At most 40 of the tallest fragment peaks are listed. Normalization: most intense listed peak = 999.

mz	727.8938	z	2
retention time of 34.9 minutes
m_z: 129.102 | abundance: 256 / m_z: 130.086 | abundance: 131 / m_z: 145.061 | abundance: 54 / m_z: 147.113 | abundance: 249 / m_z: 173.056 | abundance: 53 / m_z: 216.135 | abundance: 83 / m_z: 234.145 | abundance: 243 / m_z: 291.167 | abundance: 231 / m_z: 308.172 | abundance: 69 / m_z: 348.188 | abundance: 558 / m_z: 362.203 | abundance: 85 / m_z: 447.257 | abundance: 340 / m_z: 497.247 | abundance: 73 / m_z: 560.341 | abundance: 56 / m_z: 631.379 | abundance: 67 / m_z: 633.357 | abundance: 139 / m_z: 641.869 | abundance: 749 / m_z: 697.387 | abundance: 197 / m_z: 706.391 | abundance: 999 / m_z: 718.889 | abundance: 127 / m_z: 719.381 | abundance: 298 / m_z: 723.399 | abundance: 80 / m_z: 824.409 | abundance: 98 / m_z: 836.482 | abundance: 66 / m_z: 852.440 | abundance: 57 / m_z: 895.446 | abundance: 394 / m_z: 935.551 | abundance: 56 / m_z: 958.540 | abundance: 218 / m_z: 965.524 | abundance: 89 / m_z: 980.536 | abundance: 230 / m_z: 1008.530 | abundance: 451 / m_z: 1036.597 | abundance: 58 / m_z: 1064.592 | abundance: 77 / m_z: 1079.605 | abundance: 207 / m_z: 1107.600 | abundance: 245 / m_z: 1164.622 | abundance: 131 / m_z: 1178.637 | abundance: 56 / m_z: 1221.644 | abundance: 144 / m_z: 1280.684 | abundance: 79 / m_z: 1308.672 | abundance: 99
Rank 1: (carb)-EPARPMVAIVGGSK
How sure: high, 90%
Molecular formula: C62H107N19O19S
Theoretical neutral mass: 1453.7711 Da
Precursor error: +1.3 ppm
Backbone bonds with an ion: 9 of 13
Measured neutral mass: 1453.773 Da
Order taken from the database: P2-R4, P5-V7
Explained peaks:
m_z: 129.102 | abundance: 256 | annotation: y1-H2O / m_z: 130.086 | abundance: 131 | annotation: y1-NH3 / m_z: 145.061 | abundance: 54 | annotation: a1 / m_z: 147.113 | abundance: 249 | annotation: y1 / m_z: 173.056 | abundance: 53 | annotation: b1 / m_z: 216.135 | abundance: 83 | annotation: y2-H2O / m_z: 234.145 | abundance: 243 | annotation: y2 / m_z: 291.167 | abundance: 231 | annotation: y3 / m_z: 308.172 | abundance: 69 | annotation: unknown / m_z: 348.188 | abundance: 558 | annotation: y4 / m_z: 362.203 | abundance: 85 | annotation: unknown / m_z: 447.257 | abundance: 340 | annotation: y5 / m_z: 497.247 | abundance: 73 | annotation: b4 / m_z: 560.341 | abundance: 56 | annotation: y6 / m_z: 631.379 | abundance: 67 | annotation: y7 / m_z: 633.357 | abundance: 139 | annotation: y13-NH3++ / m_z: 641.869 | abundance: 749 | annotation: y13++ / m_z: 697.387 | abundance: 197 | annotation: unknown / m_z: 706.391 | abundance: 999 | annotation: unknown / m_z: 718.889 | abundance: 127 | annotation: parent-H2O++ / m_z: 719.381 | abundance: 298 | annotation: parent-NH3++ / m_z: 723.399 | abundance: 80 | annotation: unknown / m_z: 824.409 | abundance: 98 | annotation: b7 / m_z: 836.482 | abundance: 66 | annotation: unknown / m_z: 852.440 | abundance: 57 | annotation: unknown / m_z: 895.446 | abundance: 394 | annotation: b8 / m_z: 935.551 | abundance: 56 | annotation: unknown / m_z: 958.540 | abundance: 218 | annotation: y10 / m_z: 965.524 | abundance: 89 | annotation: unknown / m_z: 980.536 | abundance: 230 | annotation: a9 / m_z: 1008.530 | abundance: 451 | annotation: b9 / m_z: 1036.597 | abundance: 58 | annotation: unknown / m_z: 1064.592 | abundance: 77 | annotation: unknown / m_z: 1079.605 | abundance: 207 | annotation: a10 / m_z: 1107.600 | abundance: 245 | annotation: b10 / m_z: 1164.622 | abundance: 131 | annotation: b11 / m_z: 1178.637 | abundance: 56 | annotation: unknown / m_z: 1221.644 | abundance: 144 | annotation: b12 / m_z: 1280.684 | abundance: 79 | annotation: a13 / m_z: 1308.672 | abundance: 99 | annotation: b13

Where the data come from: Peptides were generated by digestion with trypsin. Fragmented by HCD.